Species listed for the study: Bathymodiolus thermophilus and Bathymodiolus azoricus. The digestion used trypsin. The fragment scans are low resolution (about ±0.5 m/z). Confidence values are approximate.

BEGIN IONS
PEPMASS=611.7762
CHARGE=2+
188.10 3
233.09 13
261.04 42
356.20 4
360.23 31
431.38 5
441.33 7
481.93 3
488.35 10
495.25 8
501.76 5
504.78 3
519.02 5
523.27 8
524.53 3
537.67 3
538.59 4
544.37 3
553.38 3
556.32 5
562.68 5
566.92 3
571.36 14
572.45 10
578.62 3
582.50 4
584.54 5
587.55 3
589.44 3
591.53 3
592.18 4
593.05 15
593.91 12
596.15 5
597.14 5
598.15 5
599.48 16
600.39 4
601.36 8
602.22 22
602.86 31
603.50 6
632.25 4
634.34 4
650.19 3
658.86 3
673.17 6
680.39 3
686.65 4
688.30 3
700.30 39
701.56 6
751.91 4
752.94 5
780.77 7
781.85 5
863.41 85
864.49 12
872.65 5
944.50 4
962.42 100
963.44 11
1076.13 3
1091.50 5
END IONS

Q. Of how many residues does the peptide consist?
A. The peptide is 10 residues long.

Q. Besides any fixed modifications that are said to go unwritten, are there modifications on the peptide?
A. None.

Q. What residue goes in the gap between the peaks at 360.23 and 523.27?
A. With a residue mass of 163.06, tyrosine (Y) matches the gap of 163.04.

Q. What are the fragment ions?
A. 233.09: a(2); 261.04: b(2); 360.23: b(3); 441.33: y(3); 495.25: a(4); 523.27: b(4); 556.32: y(4); 592.18: b(5)-H2O; 602.86: precursor-H2O^2; 700.30: y(6); 863.41: y(7); 864.49: y(7) iso1; 944.50: y(8)-H2O; 962.42: y(8); 963.44: y(8) iso1; 1091.50: y(9)

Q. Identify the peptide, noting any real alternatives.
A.
1. MEVYSGDFFK 99%

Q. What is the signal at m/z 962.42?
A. For m/z 962.42, the assignment is y(8): the last 8 residues (VYSGDFFK), charge 1+.

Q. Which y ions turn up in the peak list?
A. y3, y4, y6, y7, y8 and y9.